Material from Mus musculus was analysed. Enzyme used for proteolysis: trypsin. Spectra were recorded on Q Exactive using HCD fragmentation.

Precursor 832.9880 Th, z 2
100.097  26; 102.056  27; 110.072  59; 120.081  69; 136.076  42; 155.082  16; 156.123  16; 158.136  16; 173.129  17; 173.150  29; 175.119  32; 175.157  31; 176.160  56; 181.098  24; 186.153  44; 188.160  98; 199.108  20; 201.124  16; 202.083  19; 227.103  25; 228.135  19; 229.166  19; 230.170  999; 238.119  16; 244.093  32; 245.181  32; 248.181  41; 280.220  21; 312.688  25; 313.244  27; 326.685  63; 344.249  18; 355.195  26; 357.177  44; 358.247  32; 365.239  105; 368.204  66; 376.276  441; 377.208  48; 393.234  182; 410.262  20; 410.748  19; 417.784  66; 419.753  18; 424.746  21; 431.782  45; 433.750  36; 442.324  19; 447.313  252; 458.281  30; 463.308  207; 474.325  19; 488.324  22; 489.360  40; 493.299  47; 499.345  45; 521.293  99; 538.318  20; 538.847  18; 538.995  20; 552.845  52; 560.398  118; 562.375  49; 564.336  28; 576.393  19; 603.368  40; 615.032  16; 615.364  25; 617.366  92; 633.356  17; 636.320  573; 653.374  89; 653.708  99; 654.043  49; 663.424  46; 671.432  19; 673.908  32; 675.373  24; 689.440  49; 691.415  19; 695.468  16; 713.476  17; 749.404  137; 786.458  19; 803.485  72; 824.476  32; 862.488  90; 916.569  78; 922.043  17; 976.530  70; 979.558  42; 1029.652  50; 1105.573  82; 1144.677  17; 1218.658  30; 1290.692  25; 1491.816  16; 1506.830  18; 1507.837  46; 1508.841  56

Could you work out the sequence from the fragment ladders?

The precursor m/z of 832.9880 at charge 2+ translates to a neutral mass of 1663.961 Da.

In the y series, reading runs from the C-terminus and begins at water plus a proton (19.018):
y1 376.276: +357.258 = K(+229.16)
y2 447.313: +71.037 = A
y3 560.398: +113.085 = L/I
y4 689.440: +129.042 = E
y5 803.485: +114.045 = N
y6 916.569: +113.084 = L/I
y7 1029.652: +113.083 = L/I
y8 1144.677: +115.025 = D
End of the y ladder to MH+: 520.29 = a gap (could be Q + Y, after taking off the terminal +229.16, in either order)

b ladder (N-terminus first), start = proton (1.007):
b1 393.234: +392.227 = Y with the terminal +229.16
b2 521.293: +128.059 = Q
b3 636.320: +115.027 = D
b4 749.404: +113.084 = L/I
b5 862.488: +113.084 = L/I
b6 976.530: +114.042 = N
b7 1105.573: +129.043 = E
b8 1218.658: +113.085 = L/I
Delta (MH+ - H2O - last b): 428.30 = a gap (could be A + K(+229.16), in either order)

It matches [TMT6plex]-YQDILNEIAK[TMT6plex], which is 1663.955 Da by calculation. Note that the steps do not separate L from I.

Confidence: confident, 99%
Peak assignments:
m/z 230.170: tag ion
m/z 636.320: b(3)
m/z 376.276: y(1)
m/z 447.313: y(2)
m/z 393.234: b(1)
m/z 749.404: b(4)
m/z 560.398: y(3)
m/z 365.239: a(1)
m/z 521.293: b(2)
m/z 862.488: b(5)
m/z 1105.573: b(7)
m/z 916.569: y(6)
m/z 803.485: y(5)
m/z 976.530: b(6)
m/z 1029.652: y(7)
m/z 689.440: y(4)
m/z 493.299: a(2)
m/z 357.177: QDI internal
m/z 136.076: Imm-Y
m/z 244.093: QD internal
m/z 824.476: parent-NH3 2+
m/z 1218.658: b(8)
m/z 102.056: Imm-E
m/z 786.458: y(5)-NH3
m/z 671.432: y(4)-H2O
m/z 228.135: LN internal
m/z 1144.677: y(8)